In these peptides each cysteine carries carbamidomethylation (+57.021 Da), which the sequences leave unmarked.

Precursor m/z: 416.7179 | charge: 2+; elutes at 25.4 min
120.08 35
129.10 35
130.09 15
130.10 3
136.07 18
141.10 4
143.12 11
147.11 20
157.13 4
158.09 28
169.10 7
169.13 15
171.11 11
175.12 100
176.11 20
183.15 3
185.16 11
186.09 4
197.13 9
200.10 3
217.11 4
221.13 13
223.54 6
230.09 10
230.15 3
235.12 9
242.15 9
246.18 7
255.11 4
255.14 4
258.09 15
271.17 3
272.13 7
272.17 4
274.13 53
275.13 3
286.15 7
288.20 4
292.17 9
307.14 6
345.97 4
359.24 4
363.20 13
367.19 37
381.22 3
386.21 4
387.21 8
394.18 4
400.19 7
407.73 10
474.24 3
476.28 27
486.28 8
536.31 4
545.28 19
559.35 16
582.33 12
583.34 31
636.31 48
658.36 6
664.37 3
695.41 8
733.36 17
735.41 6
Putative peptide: VPCLSTR
Certainty: 0.99
Mods: only the fixed ones; Chemical formula: C34H61N11O11S; Theoretical neutral mass: 831.4273 Da; Error: -7.2 ppm; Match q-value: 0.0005; Organism: Mus musculus; Neutral mass: 831.421 Da
Peak identities: 175.12: y1, 636.31: y5, 367.19: y6++, 158.09: y1-NH3, 476.28: y4, 733.36: y6, 169.13: a2, 363.20: y3, 197.13: b2

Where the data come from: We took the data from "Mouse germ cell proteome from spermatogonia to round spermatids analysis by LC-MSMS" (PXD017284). Taxonomy: Mus musculus. The sample: material: male germ cells; fraction: fraction 4. Protease used: trypsin. The measurements used Q Exactive HF as the mass spectrometer and HCD for fragmentation.